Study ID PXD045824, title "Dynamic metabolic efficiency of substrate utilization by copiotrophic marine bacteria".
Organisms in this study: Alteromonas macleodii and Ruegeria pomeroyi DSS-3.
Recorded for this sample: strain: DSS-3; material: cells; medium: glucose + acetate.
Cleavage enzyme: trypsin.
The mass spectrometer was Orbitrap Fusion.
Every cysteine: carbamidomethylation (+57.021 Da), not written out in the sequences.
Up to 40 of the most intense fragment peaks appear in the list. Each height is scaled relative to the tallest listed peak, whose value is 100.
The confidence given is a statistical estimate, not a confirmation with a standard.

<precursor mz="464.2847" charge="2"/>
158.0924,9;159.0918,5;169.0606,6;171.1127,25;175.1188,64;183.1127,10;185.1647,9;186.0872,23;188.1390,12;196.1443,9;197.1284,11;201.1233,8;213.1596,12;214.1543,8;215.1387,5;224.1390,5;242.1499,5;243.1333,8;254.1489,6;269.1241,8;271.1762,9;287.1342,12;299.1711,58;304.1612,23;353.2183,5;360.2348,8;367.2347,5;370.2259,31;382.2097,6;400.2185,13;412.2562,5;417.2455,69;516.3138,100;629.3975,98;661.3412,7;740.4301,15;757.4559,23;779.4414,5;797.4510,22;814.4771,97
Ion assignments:
m/z 516.3138: y4+
m/z 629.3975: y5+
m/z 814.4771: y7+
m/z 417.2455: y3+
m/z 175.1188: y1+
m/z 299.1711: b3+
m/z 370.2259: y6-H2O++
m/z 171.1127: b2+
m/z 304.1612: y2+
m/z 757.4559: y6+
m/z 186.0872: internal-GQ
m/z 797.4510: y7-NH3+
m/z 740.4301: y6-NH3+
m/z 400.2185: y3-NH3+
m/z 287.1342: y2-NH3+
m/z 213.1596: internal-LV
m/z 271.1762: a3+
m/z 158.0924: y1-NH3+
m/z 185.1647: internal-LV-CO
m/z 214.1543: internal-QL-CO
m/z 243.1333: internal-LE
m/z 412.2562: b4+
m/z 215.1387: internal-LE-CO
m/z 242.1499: internal-QL
Putative peptide: LGQLVLER
Posterior probability: 99%
Alternative assignments: none in contention
Formula: C41H74N12O12
Monoisotopic mass: 926.5549 Da
Error: -0.1 ppm
Explained intensity: 86%
Organism: Ruegeria pomeroyi